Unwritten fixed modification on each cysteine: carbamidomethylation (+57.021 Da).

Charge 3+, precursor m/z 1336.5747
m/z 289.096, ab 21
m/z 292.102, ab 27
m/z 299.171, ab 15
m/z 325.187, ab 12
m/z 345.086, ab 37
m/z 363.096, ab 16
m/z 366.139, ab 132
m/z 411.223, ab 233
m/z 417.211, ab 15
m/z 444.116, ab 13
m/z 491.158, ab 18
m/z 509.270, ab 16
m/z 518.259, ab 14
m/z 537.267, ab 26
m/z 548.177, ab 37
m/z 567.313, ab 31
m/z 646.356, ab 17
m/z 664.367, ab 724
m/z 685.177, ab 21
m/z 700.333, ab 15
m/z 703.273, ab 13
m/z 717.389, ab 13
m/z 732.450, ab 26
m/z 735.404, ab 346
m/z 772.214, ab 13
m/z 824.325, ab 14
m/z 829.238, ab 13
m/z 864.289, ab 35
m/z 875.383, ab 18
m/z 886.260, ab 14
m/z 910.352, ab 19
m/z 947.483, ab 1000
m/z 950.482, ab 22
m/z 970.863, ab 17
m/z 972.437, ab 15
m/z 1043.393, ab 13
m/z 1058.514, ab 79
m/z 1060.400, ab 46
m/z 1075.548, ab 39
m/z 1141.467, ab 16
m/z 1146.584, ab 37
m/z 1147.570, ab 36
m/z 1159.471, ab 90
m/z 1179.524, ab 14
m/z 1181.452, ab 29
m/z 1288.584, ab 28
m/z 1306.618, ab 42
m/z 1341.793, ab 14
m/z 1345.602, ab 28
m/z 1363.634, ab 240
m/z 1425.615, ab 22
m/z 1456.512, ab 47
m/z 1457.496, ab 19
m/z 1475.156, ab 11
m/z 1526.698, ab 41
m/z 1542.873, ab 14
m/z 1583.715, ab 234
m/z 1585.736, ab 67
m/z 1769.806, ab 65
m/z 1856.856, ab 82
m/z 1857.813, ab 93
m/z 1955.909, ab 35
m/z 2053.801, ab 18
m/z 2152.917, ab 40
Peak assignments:
ion	m/z
CQ internal	289.096
LQG internal	299.171
APGV internal	325.187
b3-H2O	345.086
b3	363.096
y3	411.223
y8-NH3++	417.211
b4	491.158
PGVYT internal	518.259
PDAPGV internal	537.267
b5	548.177
y5	567.313
y6-H2O	646.356
y6	664.367
b6	685.177
y7-H2O	717.389
y7	735.404
b7	772.214
b8	829.238
b9	886.260
y9	947.483
y10-NH3	1058.514
y10	1075.548
y11	1146.584
b12	1181.452
y12-H2O	1288.584
y12	1306.618
y13	1363.634
y14	1526.698
y15	1583.715
y16	1769.806
y18	1955.909
Suggested sequence: DSCQGDSGGPVVCNGELQGIVSWGYGCAQPDAPGVYTK and a sodium ion in place of a proton (+21.982 Da), position not fixed by the fragments
Probability correct: 90%

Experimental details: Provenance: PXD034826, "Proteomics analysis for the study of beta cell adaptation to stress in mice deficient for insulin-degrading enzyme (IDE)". The sample originates from Mus musculus. The sample: strain: NOD; material: pancreatic islets. Digestion of the proteins employed trypsin. Note that the instrument was timsTOF. Fragment m/z values are singly charged equivalents where a charge could be assigned, and as recorded otherwise.